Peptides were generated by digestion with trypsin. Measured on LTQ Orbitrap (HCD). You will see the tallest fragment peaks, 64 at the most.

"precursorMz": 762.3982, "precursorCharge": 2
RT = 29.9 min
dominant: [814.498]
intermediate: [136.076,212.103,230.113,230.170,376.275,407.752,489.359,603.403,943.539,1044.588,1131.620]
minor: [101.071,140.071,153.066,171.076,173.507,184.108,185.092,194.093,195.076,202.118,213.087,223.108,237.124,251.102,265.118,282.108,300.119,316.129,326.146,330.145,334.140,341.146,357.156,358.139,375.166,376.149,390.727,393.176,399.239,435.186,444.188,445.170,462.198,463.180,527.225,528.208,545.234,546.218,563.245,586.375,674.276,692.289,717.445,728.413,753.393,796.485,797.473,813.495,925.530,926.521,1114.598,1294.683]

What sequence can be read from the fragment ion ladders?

The 2+ precursor at m/z 762.3982 corresponds to a neutral mass of 1522.782 Da.

Here is the y series, read from the C-terminus and starting from water plus a proton (19.018):
y1 376.275: +357.257 = K(+229.16)
y2 489.359: +113.084 = L/I
y3 603.403: +114.044 = N
y4 717.445: +114.042 = N
y5 814.498: +97.053 = P
y6 943.539: +129.041 = E
y7 1044.588: +101.049 = T
y8 1131.620: +87.032 = S
y9 1294.683: +163.063 = Y
From the last y ion to the intact peptide (MH+): 229.11 = tentatively Q + T, order unknown

The b ions, taken from the N-terminus, build up from a proton (1.007):
b2 230.113: +229.106 = tentatively Q + T, order unknown
b3 393.176: +163.063 = Y

These singly charged ions give only part of the sequence: [gap 229.106]YSTEPNNLK(+229.16). L stands for leucine or isoleucine, which have the same mass.

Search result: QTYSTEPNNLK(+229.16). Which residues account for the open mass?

229.106: QT, 229.106 by calculation
Its calculated mass is 1522.783 Da, and the precursor gives 1522.782.

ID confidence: 99%
Labelled peaks:
101.071: a1
136.076: imm Y
202.118: a2
212.103: b2-H2O
213.087: b2-NH3
223.108: int(YS-CO)
230.113: b2
230.170: cleaved tag
237.124: int(TY-CO)
251.102: int(YS)
265.118: int(TY)
326.146: int(PNN)
341.146: int(EPN)
375.166: b3-H2O
376.149: b3-NH3
376.275: y1
393.176: b3
399.239: y5-NH3^2+
407.752: y5^2+
462.198: b4-H2O
463.180: b4-NH3
489.359: y2
563.245: b5-H2O
586.375: y3-NH3
603.403: y3
692.289: b6-H2O
717.445: y4
753.393: precursor-H2O^2+
797.473: y5-NH3
814.498: y5
925.530: y6-H2O
926.521: y6-NH3
943.539: y6
1044.588: y7
1114.598: y8-NH3
1131.620: y8
1294.683: y9